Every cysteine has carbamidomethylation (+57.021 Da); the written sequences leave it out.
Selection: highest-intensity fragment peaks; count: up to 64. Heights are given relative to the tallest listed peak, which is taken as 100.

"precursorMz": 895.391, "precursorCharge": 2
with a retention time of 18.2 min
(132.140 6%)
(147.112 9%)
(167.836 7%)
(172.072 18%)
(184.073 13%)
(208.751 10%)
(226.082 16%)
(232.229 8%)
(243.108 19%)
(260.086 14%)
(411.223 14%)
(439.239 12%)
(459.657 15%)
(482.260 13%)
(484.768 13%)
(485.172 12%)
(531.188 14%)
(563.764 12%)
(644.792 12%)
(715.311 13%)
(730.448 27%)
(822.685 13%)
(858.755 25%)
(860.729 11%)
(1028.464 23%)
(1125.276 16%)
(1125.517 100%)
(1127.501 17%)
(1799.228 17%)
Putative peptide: NGASGDYPGCTDLAYTK (prob. 99%)
Modified residues: only the fixed ones | Molecular formula: C75H112N20O29S | Theoretical neutral mass: 1788.7625 Da | Backbone bonds with an ion: 8 of 16 | Stretches of unproven order: N1-G2, S4-D6, G9-L13, Y15-T16
Marked peaks: {"y10": 1125.52, "y9": 1028.46, "b3": 243.11, "b2": 172.07, "b3-17": 226.08, "int(SGD)": 260.09, "y3": 411.22, "int(PGCTD)": 531.19, "y4": 482.26, "y11(2+)": 644.79, "y1": 147.11}

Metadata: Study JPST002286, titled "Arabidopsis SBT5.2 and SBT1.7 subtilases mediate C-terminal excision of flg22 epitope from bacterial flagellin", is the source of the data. The sample: organism: Arabidopsis thaliana; strain: Columbia; material: native 2D gel piece of submerged culture medium; genotype: wild type; medium: B5 liquid medium with 1% sucrose; extract: in-gel Lys-C/trypsin digest. The sample was digested using trypsin. Instrument and fragmentation method: Q Exactive, HCD.